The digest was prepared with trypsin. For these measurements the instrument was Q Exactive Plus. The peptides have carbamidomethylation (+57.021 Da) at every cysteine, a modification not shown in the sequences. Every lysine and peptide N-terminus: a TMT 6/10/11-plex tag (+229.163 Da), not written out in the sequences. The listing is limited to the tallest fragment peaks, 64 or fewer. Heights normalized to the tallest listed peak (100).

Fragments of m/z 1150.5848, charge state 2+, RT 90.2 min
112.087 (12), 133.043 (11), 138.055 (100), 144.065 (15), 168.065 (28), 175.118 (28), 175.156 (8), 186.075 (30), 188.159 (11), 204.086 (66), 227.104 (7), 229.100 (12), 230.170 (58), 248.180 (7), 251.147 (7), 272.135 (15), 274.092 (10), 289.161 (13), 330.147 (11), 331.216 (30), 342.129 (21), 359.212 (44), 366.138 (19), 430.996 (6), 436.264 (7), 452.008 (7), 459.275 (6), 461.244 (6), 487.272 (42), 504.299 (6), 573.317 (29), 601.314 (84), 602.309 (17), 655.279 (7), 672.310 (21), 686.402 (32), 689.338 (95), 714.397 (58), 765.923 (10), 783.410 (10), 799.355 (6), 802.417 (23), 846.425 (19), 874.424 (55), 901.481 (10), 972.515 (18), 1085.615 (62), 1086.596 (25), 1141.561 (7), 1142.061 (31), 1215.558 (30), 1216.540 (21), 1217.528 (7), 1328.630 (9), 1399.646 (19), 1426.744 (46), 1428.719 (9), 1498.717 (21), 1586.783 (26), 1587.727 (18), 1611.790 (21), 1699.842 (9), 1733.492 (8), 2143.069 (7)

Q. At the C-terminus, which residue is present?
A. That is arginine (R).

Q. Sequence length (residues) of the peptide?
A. 18 residues long.

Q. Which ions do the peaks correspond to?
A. 175.12 (y1) | 289.16 (y2) | 461.24 (y4) | 689.34 (y6) | 802.42 (y7) | 901.48 (y8) | 972.52 (y9) | 1085.62 (y10) | 1426.74 (y13) | 1586.78 (y14) | 1699.84 (y15) | 359.21 (b1) | 487.27 (b2) | 601.31 (b3) | 714.40 (b4) | 874.42 (b5) | 1215.56 (b8) | 1328.63 (b9) | 1399.65 (b10) | 1498.72 (b11) | 272.14 (y2-NH3) | 672.31 (y6-NH3) | 331.22 (a1) | 459.28 (a2) | 573.32 (a3) | 686.40 (a4) | 846.43 (a5) | 1141.56 (parent-H2O²⁺) | 1142.06 (parent-NH3²⁺) | 227.10 (int(PE)) | 229.10 (int(PM)) | 330.15 (int(PMT)) | 342.13 (int(PED)) | 112.09 (immonium R-NH3) | 133.04 (immonium C(cam)) | 230.17 (tag ion)

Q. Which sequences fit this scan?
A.
1. EQNICPEDLAVIPMTANR: 99%

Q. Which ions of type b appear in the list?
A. b1, b2, b3, b4, b5, b8, b9, b10 and b11.

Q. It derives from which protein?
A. Prolactin-inducible protein homolog (PIP, F6V6R7), residues 119 to 136.

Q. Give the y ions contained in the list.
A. y1, y2, y4, y6, y7, y8, y9, y10, y13, y14 and y15.

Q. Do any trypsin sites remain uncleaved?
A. The peptide contains none.